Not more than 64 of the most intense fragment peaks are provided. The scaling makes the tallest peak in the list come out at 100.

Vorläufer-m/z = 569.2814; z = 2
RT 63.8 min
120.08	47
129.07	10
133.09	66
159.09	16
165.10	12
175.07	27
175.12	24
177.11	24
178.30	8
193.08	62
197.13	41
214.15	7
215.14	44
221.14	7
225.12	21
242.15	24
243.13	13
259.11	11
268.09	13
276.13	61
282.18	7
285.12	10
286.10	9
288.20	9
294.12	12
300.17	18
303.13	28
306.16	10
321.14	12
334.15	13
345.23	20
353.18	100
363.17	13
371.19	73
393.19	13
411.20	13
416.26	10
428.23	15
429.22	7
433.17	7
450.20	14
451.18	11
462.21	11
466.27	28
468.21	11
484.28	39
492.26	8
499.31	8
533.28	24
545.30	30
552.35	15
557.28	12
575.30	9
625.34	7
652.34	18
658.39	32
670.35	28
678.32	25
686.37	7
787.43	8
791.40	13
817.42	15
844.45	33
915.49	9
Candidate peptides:
  EIQLWFQSS (confidence 0.99)
Modifications: none; Elemental formula: C53H76N12O16; Calculated mass: 1136.5502 Da; Species: Homo sapiens; Order not shown by the fragments: E1-I2
Fragment ions:
120.08	47 [Imm-F]
129.07	10 [?]
133.09	66 [?]
159.09	16 [Imm-W]
165.10	12 [?]
175.07	27 [y2-18]
175.12	24 [?]
177.11	24 [?]
178.30	8 [?]
193.08	62 [y2]
197.13	41 [?]
214.15	7 [int IQ-28]
215.14	44 [a2]
221.14	7 [?]
225.12	21 [b2-18]
242.15	24 [int IQ]
243.13	13 [b2]
259.11	11 [?]
268.09	13 [?]
276.13	61 [int FQ]
282.18	7 [?]
285.12	10 [?]
286.10	9 [?]
288.20	9 [?]
294.12	12 [?]
300.17	18 [int LW]
303.13	28 [y3-18]
306.16	10 [int WF-28]
321.14	12 [y3]
334.15	13 [int WF]
345.23	20 [?]
353.18	100 [b3-18]
363.17	13 [int FQS]
371.19	73 [b3]
393.19	13 [?]
411.20	13 [?]
416.26	10 [?]
428.23	15 [int QLW]
429.22	7 [?]
433.17	7 [?]
450.20	14 [y4-18]
451.18	11 [y4-17]
462.21	11 [int WFQ]
466.27	28 [b4-18]
468.21	11 [y4]
484.28	39 [b4]
492.26	8 [?]
499.31	8 [?]
533.28	24 [?]
545.30	30 [?]
552.35	15 [?]
557.28	12 [?]
575.30	9 [int QLWF]
625.34	7 [?]
652.34	18 [b5-18]
658.39	32 [?]
670.35	28 [b5]
678.32	25 [?]
686.37	7 [?]
787.43	8 [?]
791.40	13 [?]
817.42	15 [b6]
844.45	33 [?]
915.49	9 [?]

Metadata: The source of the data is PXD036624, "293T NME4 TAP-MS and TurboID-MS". The sample was obtained from Homo sapiens. Recorded for this sample: strain: HEK293T; material: cells; treatment: bait: NME4. Proteins were cut into peptides with trypsin. The measurements used Q Exactive HF as the mass spectrometer and HCD for fragmentation.